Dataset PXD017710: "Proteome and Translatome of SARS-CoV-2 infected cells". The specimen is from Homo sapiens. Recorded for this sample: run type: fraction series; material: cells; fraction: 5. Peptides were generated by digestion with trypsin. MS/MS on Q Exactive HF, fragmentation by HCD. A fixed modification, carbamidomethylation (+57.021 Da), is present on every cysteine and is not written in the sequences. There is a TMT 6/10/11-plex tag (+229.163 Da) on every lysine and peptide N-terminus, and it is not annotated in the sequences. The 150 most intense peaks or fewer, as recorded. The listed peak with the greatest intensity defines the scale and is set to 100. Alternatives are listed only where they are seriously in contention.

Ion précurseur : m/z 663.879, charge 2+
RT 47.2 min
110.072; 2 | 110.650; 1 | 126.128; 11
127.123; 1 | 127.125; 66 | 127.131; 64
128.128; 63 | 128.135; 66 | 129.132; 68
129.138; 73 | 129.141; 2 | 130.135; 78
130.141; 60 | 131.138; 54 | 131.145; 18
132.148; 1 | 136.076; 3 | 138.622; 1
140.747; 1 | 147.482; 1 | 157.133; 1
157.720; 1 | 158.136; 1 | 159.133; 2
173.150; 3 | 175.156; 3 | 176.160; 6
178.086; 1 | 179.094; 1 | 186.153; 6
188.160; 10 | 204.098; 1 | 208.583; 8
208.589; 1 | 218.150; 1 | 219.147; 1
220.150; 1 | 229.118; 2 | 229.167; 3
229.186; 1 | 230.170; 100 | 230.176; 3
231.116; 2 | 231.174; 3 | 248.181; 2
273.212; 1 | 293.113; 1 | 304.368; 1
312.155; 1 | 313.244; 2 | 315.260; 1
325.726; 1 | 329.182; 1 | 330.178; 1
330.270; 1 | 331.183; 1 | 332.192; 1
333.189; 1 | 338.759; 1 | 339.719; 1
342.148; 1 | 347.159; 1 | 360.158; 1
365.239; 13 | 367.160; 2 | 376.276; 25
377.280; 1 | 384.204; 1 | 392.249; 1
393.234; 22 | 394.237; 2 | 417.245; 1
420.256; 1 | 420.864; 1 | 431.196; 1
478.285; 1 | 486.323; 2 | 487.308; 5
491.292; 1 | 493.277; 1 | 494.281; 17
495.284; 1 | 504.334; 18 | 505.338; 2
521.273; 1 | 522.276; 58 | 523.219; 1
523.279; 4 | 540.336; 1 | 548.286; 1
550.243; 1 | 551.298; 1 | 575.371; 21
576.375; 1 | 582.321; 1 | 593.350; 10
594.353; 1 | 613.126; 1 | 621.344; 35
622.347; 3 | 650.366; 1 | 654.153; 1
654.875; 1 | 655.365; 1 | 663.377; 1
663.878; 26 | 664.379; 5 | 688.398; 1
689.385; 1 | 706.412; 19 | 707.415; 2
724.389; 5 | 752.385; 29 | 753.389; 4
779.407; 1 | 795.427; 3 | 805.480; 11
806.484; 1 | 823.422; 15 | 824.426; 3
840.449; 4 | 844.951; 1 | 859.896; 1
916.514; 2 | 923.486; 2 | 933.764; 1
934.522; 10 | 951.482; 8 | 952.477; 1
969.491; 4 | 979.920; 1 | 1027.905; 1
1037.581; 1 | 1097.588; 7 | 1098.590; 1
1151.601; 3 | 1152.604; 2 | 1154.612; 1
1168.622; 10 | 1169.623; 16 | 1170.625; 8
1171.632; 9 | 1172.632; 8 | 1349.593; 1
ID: YEVMAQK
Confidence in the match: confident
Formula: C54[13C]8H101N11[15N]2O16S
Monoisotopic mass: 1325.7419 Da
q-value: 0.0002
Protein match: Keratin, type I cytoskeletal 20 (KRT20, P35900)
Species: Homo sapiens
Observed mass: 1325.743 Da
Order not shown by the fragments: none
Interpreted peaks:
| m/z | ion |
|---|---|
| 376.276 | y1 |
| 504.334 | y2 |
| 575.371 | y3 |
| 706.412 | y4 |
| 805.480 | y5 |
| 934.522 | y6 |
| 393.234 | b1 |
| 522.276 | b2 |
| 621.344 | b3 |
| 752.385 | b4 |
| 823.422 | b5 |
| 951.482 | b6 |
| 486.323 | y2-H2O |
| 487.308 | y2-NH3 |
| 688.398 | y4-H2O |
| 689.385 | y4-NH3 |
| 916.514 | y6-H2O |
| 365.239 | a1 |
| 494.281 | a2 |
| 593.350 | a3 |
| 724.389 | a4 |
| 795.427 | a5 |
| 923.486 | a6 |
| 654.875 | parent-H2O(2+) |
| 655.365 | parent-NH3(2+) |
| 663.878 | parent(2+) |
| 229.118 | int(EV) |
| 231.116 | int(VM) |
| 342.148 | int(EVM-H2O) |
| 360.158 | int(EVM) |
| 431.196 | int(EVMA) |
| 136.076 | Y immonium |
| 230.170 | intact tag |
| 126.128 | tag reporter |
| 127.123 | tag reporter |
| 127.125 | tag reporter |
| 127.131 | tag reporter |
| 128.128 | tag reporter |
| 128.135 | tag reporter |
| 129.132 | tag reporter |
| 129.138 | tag reporter |
| 129.141 | tag reporter |
| 130.135 | tag reporter |
| 130.141 | tag reporter |
| 131.138 | tag reporter |
| 131.145 | tag reporter |
| 132.148 | tag reporter isotope |
| 231.174 | intact tag isotope |
| 377.280 | y1 isotope |
| 394.237 | b1 isotope |
| 495.284 | a2 isotope |
| 505.338 | y2 isotope |
| 523.279 | b2 isotope |
| 576.375 | y3 isotope |
| 594.353 | a3 isotope |
| 622.347 | b3 isotope |
| 664.379 | parent(2+) isotope |
| 707.415 | y4 isotope |
| 753.389 | b4 isotope |
| 806.484 | y5 isotope |
| 824.426 | b5 isotope |
| 952.477 | b6 isotope |